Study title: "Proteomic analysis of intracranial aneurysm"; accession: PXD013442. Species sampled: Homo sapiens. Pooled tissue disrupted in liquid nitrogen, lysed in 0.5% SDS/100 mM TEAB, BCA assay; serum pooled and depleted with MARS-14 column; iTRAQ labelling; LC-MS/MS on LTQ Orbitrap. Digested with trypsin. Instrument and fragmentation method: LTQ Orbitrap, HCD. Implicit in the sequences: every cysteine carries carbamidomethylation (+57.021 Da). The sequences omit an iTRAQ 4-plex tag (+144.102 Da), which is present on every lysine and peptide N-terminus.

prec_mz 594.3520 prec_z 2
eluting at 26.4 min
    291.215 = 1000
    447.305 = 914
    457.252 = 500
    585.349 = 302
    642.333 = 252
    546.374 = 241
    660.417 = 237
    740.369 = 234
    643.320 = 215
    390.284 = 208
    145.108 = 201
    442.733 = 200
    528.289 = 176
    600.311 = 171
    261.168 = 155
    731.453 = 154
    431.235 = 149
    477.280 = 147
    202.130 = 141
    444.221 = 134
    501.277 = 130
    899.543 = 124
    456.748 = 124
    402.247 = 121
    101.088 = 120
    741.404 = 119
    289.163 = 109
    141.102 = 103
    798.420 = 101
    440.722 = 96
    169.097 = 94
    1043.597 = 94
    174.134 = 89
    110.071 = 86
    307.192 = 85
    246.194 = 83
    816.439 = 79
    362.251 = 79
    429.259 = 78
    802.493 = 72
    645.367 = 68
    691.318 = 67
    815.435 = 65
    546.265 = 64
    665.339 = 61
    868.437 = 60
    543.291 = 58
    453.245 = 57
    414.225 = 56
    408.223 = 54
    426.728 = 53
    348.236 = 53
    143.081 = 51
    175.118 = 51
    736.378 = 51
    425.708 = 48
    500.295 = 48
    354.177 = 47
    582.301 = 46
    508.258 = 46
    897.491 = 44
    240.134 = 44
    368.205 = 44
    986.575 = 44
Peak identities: 291.215 y1+ | 390.284 y2+ | 447.305 y3+ | 546.374 y4+ | 660.417 y5+ | 731.453 y6+ | 802.493 y7+ | 899.543 y8+ | 986.575 y9+ | 202.130 b1+ | 289.163 b2+ | 457.252 b4+ | 528.289 b5+ | 642.333 b6+ | 741.404 b7+ | 798.420 b8+ | 897.491 b9+ | 368.205 b3-H2O+ | 174.134 a1+ | 261.168 a2+ | 429.259 a4+ | 500.295 a5+ | 585.349 parent-H2O++ | 141.102 internal PA-CO | 143.081 internal AA | 169.097 internal PA | 240.134 internal PAA | 354.177 internal PAAN | 453.245 internal PAANV | 145.108 whole tag
Sequence: GSPAANVGVK
Reliability: 99%
Next best: none
PTMs: only the fixed ones; Elemental formula: C46[13C]6H90N14[15N]2O15; Matched intensity: 64%; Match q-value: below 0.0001; Neutral mass: 1186.689 Da; Residues the ladder does not order: none